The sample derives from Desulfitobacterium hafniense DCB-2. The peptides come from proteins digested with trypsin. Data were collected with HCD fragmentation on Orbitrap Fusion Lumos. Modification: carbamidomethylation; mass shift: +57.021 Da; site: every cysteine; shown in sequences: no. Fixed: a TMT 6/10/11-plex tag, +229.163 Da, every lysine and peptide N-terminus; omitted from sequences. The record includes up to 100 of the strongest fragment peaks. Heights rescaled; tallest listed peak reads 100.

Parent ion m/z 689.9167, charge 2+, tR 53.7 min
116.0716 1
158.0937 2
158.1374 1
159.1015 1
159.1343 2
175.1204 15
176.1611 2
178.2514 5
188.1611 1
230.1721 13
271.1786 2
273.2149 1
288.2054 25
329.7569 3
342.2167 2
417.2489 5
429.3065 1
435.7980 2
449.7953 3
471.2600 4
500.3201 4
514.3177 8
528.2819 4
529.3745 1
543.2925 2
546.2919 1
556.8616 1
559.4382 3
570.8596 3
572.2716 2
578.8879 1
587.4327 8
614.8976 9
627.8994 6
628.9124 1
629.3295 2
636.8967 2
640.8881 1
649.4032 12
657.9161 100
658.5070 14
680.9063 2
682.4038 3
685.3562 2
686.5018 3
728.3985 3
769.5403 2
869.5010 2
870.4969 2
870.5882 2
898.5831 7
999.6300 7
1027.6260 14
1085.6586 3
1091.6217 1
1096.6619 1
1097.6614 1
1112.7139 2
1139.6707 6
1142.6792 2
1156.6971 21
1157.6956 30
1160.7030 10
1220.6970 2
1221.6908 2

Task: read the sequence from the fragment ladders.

Precursor at m/z 689.9167 and 2+, hence neutral mass 1377.819 Da.

y series (read from the C-terminus; start 19.018, water plus a proton):
y1 175.1204: +156.1026 = R
y2 288.2054: +113.0850 = L/I
y3 417.2489: +129.0435 = E
y4 546.2919: +129.0430 = E
Intact peptide (MH+) less the final y ion: 832.53 = an unassigned stretch

Start at 1.007 (a proton) and follow the b series from the N-terminus:
b1 587.4327: +586.4254 = K(+229.16) with the terminal +229.16
b2 686.5018: +99.0691 = V
b(n) 1091.6217: +405.1199 = an unassigned stretch
End of the b ladder to MH+ - H2O: 269.19 = a gap that fits L/I + R (order open)

Across the two ladders, b 686.5018 to the complement of y 546.2919: 147.04 = M(+15.99)

Calculated mass 1377.806 Da; matched peptide KVM[+15.9949]EEIR. The masses do not tell L from I, so that choice is not read from the ladders.

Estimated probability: 99%
Fragment matches: 158.0937 (y1-NH3), 175.1204 (y1), 230.1721 (intact tag), 271.1786 (y2-NH3), 288.2054 (y2), 417.2489 (y3), 528.2819 (y4-H2O), 546.2919 (y4), 559.4382 (a1), 587.4327 (b1), 629.3295 (y5-CH4SO), 657.9161 (p-CH4SO++), 658.5070 (a2), 680.9063 (p-H2O++), 686.5018 (b2), 728.3985 (y6-CH4SO), 769.5403 (b3-CH4SO), 898.5831 (b4-CH4SO), 1027.6260 (b5-CH4SO), 1091.6217 (b5)